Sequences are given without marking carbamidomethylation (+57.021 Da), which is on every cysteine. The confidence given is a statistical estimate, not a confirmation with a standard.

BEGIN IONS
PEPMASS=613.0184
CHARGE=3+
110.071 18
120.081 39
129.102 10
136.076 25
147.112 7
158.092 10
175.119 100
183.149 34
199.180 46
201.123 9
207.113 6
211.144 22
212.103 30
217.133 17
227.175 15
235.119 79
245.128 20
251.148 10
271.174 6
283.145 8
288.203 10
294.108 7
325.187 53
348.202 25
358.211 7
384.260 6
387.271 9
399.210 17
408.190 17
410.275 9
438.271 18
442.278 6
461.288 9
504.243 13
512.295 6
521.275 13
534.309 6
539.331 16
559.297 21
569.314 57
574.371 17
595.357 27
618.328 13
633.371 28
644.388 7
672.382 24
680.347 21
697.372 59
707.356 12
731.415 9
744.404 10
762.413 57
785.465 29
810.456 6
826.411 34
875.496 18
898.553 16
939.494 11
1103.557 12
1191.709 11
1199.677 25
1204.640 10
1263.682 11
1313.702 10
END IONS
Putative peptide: LIPHLPNIIEYM(ox)LVR (prob. 98%)
PTMs: oxidation on M12
Chemical formula: C86H141N21O21S
Monoisotopic mass: 1836.0332 Da
Error: +0.1 ppm
Matched intensity: 53%
Cleavages seen: 10 of 14
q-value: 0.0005
Observed mass: 1836.033 Da
Marked peaks: y1 175.12, y3 387.27, y4 534.31, y5 697.37, y6 826.41, y7 939.49, y10 1263.68, b2 227.18, b4 461.29, b5 574.37, b7 785.47, b8 898.55, y1-NH3 158.09, y5-CH4SO 633.37, y5-NH3 680.35, y6-CH4SO 762.41, y7-CH4SO 875.50, y10-CH4SO 1199.68, a2 199.18, int LPN 325.19, int IPH 348.20, int LPNI 438.27, int PHLPN 559.30, int PHLPNI 672.38, immonium H 110.07, immonium Y 136.08

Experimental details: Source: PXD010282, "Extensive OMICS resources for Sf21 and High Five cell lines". The study covers Spodoptera frugiperda and Trichoplusia ni. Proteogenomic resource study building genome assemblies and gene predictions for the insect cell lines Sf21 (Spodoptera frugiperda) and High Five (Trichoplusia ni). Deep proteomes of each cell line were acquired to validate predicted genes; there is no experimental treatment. Sample conditions: strain: Sf21; material: cells; extract: tryptic peptides, high pH reversed-phase prefractionated; method: MaxQuant Andromeda peak list, HCD FTMS. The proteins were cleaved with trypsin. Where isotope peaks gave a fragment's charge, it was converted to its singly charged m/z.